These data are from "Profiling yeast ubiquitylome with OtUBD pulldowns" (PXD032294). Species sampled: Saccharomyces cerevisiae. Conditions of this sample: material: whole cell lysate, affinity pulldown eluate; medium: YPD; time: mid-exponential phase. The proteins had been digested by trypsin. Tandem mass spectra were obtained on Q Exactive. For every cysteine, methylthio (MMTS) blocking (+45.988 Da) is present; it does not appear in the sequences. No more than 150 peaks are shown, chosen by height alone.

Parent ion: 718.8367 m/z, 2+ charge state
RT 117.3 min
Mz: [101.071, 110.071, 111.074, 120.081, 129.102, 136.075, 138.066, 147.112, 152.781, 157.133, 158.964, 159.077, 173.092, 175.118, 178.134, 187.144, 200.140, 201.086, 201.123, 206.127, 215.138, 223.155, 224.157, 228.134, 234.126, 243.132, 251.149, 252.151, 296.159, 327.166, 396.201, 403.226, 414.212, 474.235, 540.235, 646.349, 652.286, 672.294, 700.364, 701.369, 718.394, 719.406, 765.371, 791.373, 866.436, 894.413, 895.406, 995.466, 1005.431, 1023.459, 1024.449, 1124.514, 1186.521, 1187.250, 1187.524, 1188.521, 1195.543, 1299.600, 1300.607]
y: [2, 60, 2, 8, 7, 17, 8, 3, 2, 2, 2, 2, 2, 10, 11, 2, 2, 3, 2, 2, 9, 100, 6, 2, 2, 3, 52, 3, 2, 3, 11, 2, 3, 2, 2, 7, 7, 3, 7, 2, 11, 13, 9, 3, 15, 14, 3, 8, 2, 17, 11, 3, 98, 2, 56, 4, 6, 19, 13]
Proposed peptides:
  HIYEEICSQLR	confident, 99%
Theoretical neutral mass: 1435.6588 Da
Precursor mass error: +0.0 ppm
Bond coverage: 7 of 10
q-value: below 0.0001
From protein: Exportin-1 (CRM1, P30822)
Protein positions: 418-428
Precursor neutral mass: 1435.659 Da
Order not fixed by the main ion series: C7-L10
Peak labels: 223.155 -> a2; 1186.521 -> y9; 110.071 -> H immonium; 1187.524 -> y9 M+1; 251.149 -> b2; 1299.600 -> y10; 136.075 -> Y immonium; 1023.459 -> y8; 894.413 -> y7; 1300.607 -> y10 M+1; 396.201 -> b3-H2O; 175.118 -> y1; 765.371 -> y6; 215.138 -> internal EI-CO; 652.286 -> y5; 224.157 -> a2 M+1; 1188.521 -> y9 M+2; 414.212 -> b3; 243.132 -> internal EI; 252.151 -> b2 M+1; 672.294 -> b5; 101.071 -> Q immonium; 111.074 -> H immonium M+1